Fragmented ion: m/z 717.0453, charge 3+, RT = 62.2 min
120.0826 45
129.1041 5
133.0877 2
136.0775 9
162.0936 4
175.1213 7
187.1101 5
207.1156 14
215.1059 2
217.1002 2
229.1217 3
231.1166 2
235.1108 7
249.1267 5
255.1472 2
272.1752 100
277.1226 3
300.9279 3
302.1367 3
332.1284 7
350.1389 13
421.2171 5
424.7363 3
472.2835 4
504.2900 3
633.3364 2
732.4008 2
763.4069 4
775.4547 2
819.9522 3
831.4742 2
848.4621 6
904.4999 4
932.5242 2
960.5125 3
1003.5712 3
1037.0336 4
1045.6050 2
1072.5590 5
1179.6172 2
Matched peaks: y4 at 472.2835, y8 at 932.5242, y9 +I at 1045.6050, y13 2+ at 763.4069, y14 2+ +I at 819.9522, b2 +EF at 277.1226, y1-H2O at 129.1041, a2 at 249.1267, F immonium at 120.0826, Y immonium at 136.0775
Best hit: EFAYIN(+0.98)DLHILEFAPVEK [75%]
Measured neutral mass: 2148.114 Da

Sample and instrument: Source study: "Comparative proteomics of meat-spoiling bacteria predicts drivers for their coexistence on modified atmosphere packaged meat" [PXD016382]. Recorded for this sample: material: bacterial cells; medium: meat simulation medium; time: exponential growth phase. The protease used was trypsin. The spectra come from Q Exactive HF-X, and fragmentation was by HCD.